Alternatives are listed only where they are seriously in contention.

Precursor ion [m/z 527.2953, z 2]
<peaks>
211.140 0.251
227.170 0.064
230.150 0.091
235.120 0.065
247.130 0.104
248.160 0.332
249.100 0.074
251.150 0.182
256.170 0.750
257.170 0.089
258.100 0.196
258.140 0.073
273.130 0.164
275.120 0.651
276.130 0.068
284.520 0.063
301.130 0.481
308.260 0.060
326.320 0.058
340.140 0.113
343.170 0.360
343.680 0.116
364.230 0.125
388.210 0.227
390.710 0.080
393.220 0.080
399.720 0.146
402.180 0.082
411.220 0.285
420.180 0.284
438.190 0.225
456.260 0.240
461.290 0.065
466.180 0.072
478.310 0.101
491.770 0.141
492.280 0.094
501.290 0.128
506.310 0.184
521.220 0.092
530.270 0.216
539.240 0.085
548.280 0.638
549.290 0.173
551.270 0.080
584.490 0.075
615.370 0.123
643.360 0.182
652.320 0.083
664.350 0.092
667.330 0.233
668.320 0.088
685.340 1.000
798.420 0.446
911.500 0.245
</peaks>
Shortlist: {"AALIHHYTK": 0.99}
PTMs: none
Elemental formula: C49H76N14O12
Mass error: -0.6 ppm
Matched intensity: 66%
From protein: 4-hydroxy-2-oxoglutarate aldolase, mitochondrial (Hoga1, A6JHA2)
Protein positions: 142-150
Specificity: one end was not made by the enzyme
Residues whose order the peaks leave open: T8-K9
Peak assignments: 685.340 (y5), 256.170 (b3), 548.280 (y4), 301.130 (int. HY), 798.420 (y6), 343.170 (y5^2+), 248.160 (y2), 411.220 (y3), 911.500 (y7), 456.260 (y7^2+), 667.330 (y5-H2O), 388.210 (int. IHH), 530.270 (y4-H2O), 506.310 (b5), 643.360 (b6), 251.150 (int. IH), 399.720 (y6^2+), 491.770 (y8^2+), 501.290 (int. LIHH), 364.230 (int. LIH), 615.370 (a6), 478.310 (a5), 230.150 (y2-H2O), 668.320 (y5-NH3), 551.270 (int. IHHY), 390.710 (y6-H2O^2+), 393.220 (y3-H2O)

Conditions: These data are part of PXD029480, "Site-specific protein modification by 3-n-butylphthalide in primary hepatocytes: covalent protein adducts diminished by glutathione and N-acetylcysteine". Sample origin: Rattus norvegicus. The digestion used trypsin. Instrument: Q Exactive HF-X.